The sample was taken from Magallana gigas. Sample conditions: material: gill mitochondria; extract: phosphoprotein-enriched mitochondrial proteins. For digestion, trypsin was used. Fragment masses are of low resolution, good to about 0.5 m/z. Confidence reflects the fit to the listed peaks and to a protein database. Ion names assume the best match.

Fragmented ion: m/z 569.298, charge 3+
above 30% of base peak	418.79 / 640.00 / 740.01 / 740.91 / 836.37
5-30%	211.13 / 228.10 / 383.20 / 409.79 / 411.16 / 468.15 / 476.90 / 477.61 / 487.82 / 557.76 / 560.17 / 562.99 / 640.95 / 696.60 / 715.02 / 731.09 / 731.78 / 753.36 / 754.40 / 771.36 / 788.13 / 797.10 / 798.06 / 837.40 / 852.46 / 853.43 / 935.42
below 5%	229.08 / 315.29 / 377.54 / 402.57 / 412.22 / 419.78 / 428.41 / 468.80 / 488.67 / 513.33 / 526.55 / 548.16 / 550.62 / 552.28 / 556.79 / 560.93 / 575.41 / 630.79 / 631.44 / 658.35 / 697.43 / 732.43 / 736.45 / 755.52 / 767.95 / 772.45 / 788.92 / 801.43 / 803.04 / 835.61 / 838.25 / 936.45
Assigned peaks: 228.10 b2, 418.79 y6^2, 575.41 y9^2, 640.00 y10^2, 658.35 b6, 696.60 y11^2, 731.09 y12-H2O^2, 740.01 y12^2, 771.36 b7, 772.45 b7 13C, 788.13 y13-H2O^2, 797.10 y13^2, 836.37 y6, 837.40 y6 13C, 935.42 y7, 936.45 y7 13C
Possible sequences:
* LNSIETIVPYEYHK [99%]
PTMs: none
Molecular formula: C79H120N18O24
Calculated monoisotopic mass: 1704.8723 Da
Bonds covered: 8 of 13
Observed mass: 1704.872 Da